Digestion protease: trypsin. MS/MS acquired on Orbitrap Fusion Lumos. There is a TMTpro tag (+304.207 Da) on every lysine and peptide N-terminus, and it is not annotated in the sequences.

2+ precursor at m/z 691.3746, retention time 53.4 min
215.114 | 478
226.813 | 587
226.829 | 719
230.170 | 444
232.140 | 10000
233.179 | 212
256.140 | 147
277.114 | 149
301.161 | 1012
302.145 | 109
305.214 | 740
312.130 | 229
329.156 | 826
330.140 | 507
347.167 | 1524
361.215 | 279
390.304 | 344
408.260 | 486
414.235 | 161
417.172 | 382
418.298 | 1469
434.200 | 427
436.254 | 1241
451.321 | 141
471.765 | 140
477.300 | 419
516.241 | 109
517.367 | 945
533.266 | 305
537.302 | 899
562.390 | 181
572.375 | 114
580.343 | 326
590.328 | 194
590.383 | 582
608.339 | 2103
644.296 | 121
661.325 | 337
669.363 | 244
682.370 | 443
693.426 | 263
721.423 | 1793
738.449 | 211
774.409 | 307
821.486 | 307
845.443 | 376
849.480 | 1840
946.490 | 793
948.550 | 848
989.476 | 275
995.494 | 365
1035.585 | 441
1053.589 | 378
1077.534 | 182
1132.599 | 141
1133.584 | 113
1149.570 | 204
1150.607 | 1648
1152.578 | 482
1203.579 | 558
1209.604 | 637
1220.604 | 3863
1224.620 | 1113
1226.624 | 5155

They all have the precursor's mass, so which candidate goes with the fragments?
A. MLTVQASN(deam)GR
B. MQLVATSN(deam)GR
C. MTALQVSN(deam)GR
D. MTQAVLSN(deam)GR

It's C: MTALQVSN(deam)GR.

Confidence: almost certain
Assignments: [(232.140, "y2"), (608.339, "b3"), (849.480, "b5"), (721.423, "b4"), (1150.607, "b8"), (347.167, "y3"), (436.254, "b1"), (537.302, "b2"), (948.550, "b6"), (329.156, "y3-H2O"), (946.490, "y9"), (305.214, "tag ion"), (330.140, "y3-NH3"), (408.260, "a1"), (215.114, "y2-NH3"), (682.370, "precursor-H2O²⁺"), (1035.585, "b7"), (434.200, "y4"), (417.172, "y4-NH3"), (845.443, "y8"), (661.325, "y6"), (580.343, "a3"), (774.409, "y7"), (821.486, "a5"), (533.266, "y5"), (693.426, "a4"), (590.328, "b3-H2O"), (414.235, "int. TALQ"), (1132.599, "b8-H2O"), (644.296, "y6-NH3"), (1133.584, "b8-NH3"), (516.241, "y5-NH3")]